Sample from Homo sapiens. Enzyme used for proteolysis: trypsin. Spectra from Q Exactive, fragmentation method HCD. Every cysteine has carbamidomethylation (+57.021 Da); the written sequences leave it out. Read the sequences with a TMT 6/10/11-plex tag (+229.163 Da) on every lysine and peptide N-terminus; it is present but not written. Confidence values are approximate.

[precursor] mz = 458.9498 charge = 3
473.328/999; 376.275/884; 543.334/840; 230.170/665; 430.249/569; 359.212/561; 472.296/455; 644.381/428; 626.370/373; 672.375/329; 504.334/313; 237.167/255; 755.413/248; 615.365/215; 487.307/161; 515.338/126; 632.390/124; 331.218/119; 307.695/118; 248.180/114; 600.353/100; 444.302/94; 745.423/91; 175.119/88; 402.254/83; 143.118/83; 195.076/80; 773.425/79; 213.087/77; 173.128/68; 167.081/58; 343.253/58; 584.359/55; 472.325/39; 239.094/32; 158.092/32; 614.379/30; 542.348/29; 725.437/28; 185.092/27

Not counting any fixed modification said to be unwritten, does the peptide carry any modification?
No reportable modification.

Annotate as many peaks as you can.
- y1, 376.28
- y2, 504.33
- y3, 632.39
- b1, 359.21
- b2, 430.25
- b3, 543.33
- b4, 644.38
- y2-NH3, 487.31
- y3-H2O, 614.38
- y3-NH3, 615.37
- b4-H2O, 626.37
- b5-H2O, 725.44
- a1, 331.22
- a2, 402.25
- a3, 515.34
- cleaved tag, 230.17

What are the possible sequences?
EAITVQQK
Probability correct: 0.99
Competing matches: none in contention

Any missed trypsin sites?
Zero missed sites.

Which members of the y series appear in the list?
y1, y2 and y3.

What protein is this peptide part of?
Interleukin-1 receptor-associated kinase 4 (IRAK4, Q9NWZ3), residues 116 to 123.

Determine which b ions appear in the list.
b1, b2, b3 and b4.